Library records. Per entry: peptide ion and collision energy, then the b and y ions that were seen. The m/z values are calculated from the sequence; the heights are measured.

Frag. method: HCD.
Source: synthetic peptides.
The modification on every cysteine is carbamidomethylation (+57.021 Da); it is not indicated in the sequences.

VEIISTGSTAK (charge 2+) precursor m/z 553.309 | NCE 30
229.118 100 b2
319.198 3 y3
342.202 30 b3
382.711 1 y8^2+
406.230 3 y4
439.253 4 y9^2+
455.286 3 b4
463.251 8 y5
564.299 11 y6
651.331 60 y7
764.415 50 y8
877.499 57 y9
1006.542 11 y10

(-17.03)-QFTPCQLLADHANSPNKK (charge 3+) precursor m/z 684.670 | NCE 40
147.113 100 y1
259.108 32 b2
275.208 31 y2
360.155 51 b3
389.251 18 y3
448.241 25 y8^2+
486.303 55 y4
505.754 9 y9^2+
541.273 28 y10^2+
573.336 29 y5
597.815 20 y11^2+
654.357 14 y12^2+
687.378 35 y6
718.386 13 y13^2+
758.416 62 y7
895.474 55 y8
953.449 8 b17^2+
1010.501 23 y9
1081.538 50 y10
1194.623 25 y11
1307.707 14 y12

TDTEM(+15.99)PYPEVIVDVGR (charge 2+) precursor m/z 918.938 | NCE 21
232.140 9 y2
318.130 2 b3
331.209 5 y3
446.236 10 y4
447.172 8 b4
545.304 9 y5
594.208 45 b5
622.338 3 y11^2+
658.388 10 y6
691.260 1 b6
695.855 30 y12^2+
757.457 3 y7
760.377 7 y13^2+
810.901 12 y14^2+
854.324 22 b7
868.414 1 y15^2+
886.499 1 y8
983.552 45 y9
1080.419 2 b9
1146.615 4 y10
1179.487 6 b10
1243.668 100 y11
1292.572 5 b11
1390.703 9 y12
1391.640 6 b12
1506.667 2 b13
1605.735 4 b14

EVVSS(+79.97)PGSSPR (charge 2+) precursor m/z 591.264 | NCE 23
175.119 3 y1
229.118 66 b2
272.172 19 y2
300.659 3 y6^2+
328.187 30 b3
359.204 30 y3
384.158 2 y7^2+
415.219 6 b4
427.674 34 y8^2+
446.236 6 y4
477.208 95 y9^2+
503.257 5 y5
526.742 5 y10^2+
600.310 83 y6
767.308 28 y7
854.340 100 y8
953.409 61 y9

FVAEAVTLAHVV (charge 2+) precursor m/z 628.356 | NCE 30
118.086 10 y1
217.155 6 y2
247.144 91 b2
318.181 32 b3
354.214 41 y3
425.251 27 y4
447.224 16 b4
518.261 10 b5
538.335 13 y5
639.382 46 y6
738.451 29 y7
809.488 39 y8
938.531 31 y9
1009.568 100 y10
1108.636 7 y11

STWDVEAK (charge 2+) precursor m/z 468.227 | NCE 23
147.113 2 y1
189.087 40 b2
218.150 7 y2
347.193 2 y3
374.187 23 y6^2+
424.711 10 y7^2+
446.261 5 y4
490.193 2 b4
561.288 22 y5
747.367 100 y6
848.415 2 y7

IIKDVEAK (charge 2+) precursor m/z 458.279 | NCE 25
147.113 9 y1
218.150 12 y2
227.175 25 b2
345.195 26 y6^2+
347.193 3 y3
401.737 22 y7^2+
446.261 7 y4
470.297 4 b4
561.288 24 y5
569.366 2 b5
689.383 100 y6
698.408 6 b6
769.445 4 b7
802.467 18 y7

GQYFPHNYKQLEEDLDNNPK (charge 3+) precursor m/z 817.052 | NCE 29
147.113 4 y1
186.087 84 b2
244.166 29 y2
349.151 73 b3
358.208 7 y3
472.251 24 y4
496.219 9 b4
587.278 13 y5
632.299 11 b10^2+
688.841 7 b11^2+
700.362 16 y6
721.860 4 y12^2+
730.331 4 b6
803.391 7 y13^2+
815.389 22 y7
844.374 4 b7
860.413 9 y14^2+
875.397 4 b14^2+
928.942 22 y15^2+
944.432 31 y8
977.469 100 y16^2+
989.453 4 b16^2+
1007.437 9 b8
1051.003 20 y17^2+
1073.475 33 y9
1132.535 27 y18^2+
1135.532 9 b9
1186.559 22 y10
1314.617 7 y11
1442.712 2 y12

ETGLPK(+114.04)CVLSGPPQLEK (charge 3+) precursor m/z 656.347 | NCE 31
147.113 6 y1
231.098 7 b2
276.155 4 y2
288.119 16 b3
356.205 15 y6^2+
384.716 2 y7^2+
389.239 5 y3
401.203 7 b4
428.232 2 y8^2+
600.308 7 b10^2+
614.351 13 y5
711.404 31 y6
735.393 4 y12^2+
740.394 2 b6
768.425 31 y7
783.919 100 y13^2+
840.461 2 y14^2+
855.457 65 y8
868.972 3 y15^2+
900.424 1 b7
968.541 23 y9
999.493 4 b8
1067.609 4 y10
1227.640 6 y11

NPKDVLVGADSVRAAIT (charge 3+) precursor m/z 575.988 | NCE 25
120.066 49 y1
212.103 1 b2
233.150 16 y2
334.192 4 b6^2+
340.198 2 b3
375.224 1 y4
383.727 9 b7^2+
412.237 12 b8^2+
447.756 8 b9^2+
455.225 2 b4
480.759 2 y10^2+
505.269 7 b10^2+
530.293 3 y11^2+
531.325 9 y5
548.785 4 b11^2+
554.293 7 b5
630.393 8 y6
667.377 31 b6
676.370 6 b13^2+
711.889 17 b14^2+
717.425 12 y7
747.407 100 b15^2+
766.446 18 b7
803.949 66 b16^2+
823.467 8 b8
832.452 18 y8
894.504 2 b9
903.489 3 y9
960.511 14 y10
1059.579 2 y11